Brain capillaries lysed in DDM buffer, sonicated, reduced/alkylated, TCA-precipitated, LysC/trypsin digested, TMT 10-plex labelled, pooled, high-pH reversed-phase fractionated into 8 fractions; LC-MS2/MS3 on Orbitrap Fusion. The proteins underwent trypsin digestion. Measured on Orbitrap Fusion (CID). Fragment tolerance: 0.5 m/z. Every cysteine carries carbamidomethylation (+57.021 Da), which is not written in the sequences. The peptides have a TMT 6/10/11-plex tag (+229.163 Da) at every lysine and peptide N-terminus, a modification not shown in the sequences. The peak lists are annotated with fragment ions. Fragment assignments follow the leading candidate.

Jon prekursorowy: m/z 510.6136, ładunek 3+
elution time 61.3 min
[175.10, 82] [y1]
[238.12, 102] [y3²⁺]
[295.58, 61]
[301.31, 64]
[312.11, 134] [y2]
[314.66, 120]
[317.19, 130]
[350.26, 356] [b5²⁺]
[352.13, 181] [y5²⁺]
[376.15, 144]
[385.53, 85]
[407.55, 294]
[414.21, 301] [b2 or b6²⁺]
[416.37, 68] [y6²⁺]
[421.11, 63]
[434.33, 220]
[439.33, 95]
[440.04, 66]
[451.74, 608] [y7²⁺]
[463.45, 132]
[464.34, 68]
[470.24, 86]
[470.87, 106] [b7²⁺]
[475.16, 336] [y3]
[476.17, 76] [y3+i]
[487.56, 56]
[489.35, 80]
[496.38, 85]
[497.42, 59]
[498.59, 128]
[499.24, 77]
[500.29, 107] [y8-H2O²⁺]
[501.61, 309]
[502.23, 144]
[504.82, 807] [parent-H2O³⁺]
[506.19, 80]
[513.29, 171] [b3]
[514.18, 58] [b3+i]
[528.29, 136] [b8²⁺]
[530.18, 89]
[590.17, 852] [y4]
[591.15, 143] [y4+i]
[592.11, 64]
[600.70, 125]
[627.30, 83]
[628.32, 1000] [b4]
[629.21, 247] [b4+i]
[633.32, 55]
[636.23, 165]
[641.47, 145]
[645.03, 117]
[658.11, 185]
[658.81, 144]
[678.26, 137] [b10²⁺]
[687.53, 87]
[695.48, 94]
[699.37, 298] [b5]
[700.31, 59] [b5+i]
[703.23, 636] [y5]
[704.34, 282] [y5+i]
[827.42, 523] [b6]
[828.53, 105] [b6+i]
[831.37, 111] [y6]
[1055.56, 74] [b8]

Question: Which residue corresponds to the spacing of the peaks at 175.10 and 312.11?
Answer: The residue matching the gap of 137.01 is histidine (H), residue mass 137.06.

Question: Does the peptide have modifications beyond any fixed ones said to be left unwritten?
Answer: No, none to report.

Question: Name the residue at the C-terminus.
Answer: R (arginine).

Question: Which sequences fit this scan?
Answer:
#1 ALVDAQLDYHR (very high)

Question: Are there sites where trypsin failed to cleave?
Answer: Count: 0.

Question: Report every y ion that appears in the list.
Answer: y1, y2, y3, y4, y5, y6 and y7.